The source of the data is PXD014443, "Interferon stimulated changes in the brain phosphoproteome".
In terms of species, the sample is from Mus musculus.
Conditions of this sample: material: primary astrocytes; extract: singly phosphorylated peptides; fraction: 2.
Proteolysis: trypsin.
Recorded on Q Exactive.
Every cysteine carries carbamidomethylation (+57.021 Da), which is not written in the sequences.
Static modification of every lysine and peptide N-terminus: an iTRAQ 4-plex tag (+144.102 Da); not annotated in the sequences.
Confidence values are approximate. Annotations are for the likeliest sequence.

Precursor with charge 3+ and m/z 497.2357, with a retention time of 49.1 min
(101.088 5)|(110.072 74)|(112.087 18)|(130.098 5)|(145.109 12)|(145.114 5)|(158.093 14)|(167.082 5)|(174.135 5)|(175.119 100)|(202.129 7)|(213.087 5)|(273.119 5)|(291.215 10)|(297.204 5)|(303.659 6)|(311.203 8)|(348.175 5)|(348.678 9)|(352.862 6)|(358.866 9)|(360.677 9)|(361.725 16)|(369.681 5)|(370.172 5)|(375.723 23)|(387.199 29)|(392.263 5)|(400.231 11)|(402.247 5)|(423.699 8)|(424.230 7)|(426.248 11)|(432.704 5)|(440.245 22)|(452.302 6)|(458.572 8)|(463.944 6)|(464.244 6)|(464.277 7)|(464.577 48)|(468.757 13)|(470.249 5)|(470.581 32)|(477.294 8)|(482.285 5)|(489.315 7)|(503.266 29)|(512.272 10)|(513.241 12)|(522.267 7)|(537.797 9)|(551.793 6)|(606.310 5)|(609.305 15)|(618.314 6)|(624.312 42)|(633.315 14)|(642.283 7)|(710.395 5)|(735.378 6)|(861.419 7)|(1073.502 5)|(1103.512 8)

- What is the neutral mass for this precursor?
  1488.685 Da [(m/z − 1.00728) × 3].

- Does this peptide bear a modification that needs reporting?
  Modified: yes (phosphorylation on S7).

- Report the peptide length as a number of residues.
  Length: 10 residues.

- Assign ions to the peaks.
  175.119 y1 +R
387.199 y3 +PD
202.129 b1 +G
311.203 b3^2 +FK
375.723 b4^2 +E
440.245 b5^2 +E
468.757 b6^2 +G
1103.512 b7 +S[Phospho]
158.093 y1-NH3
273.119 y2-NH3
370.172 y3-NH3
513.241 y5-H3PO4
642.283 y6-H3PO4
522.267 y8-H3PO4^2
503.266 b7-H3PO4^2
551.793 b8-H3PO4^2
609.305 b9-H3PO4^2
174.135 a1
464.577 precursor-H3PO4^3
213.087 int. PD
402.247 int. KE
112.087 Imm-R-NH3
145.109 whole tag

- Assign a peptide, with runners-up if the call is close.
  {"GFKEEGS[Phospho]PDR": "99%"}

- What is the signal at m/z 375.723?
  Identity of m/z 375.723: b4^2 - the first 4 residues (GFKE), charge 2+.

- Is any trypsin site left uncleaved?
  Missed after K3; count 1.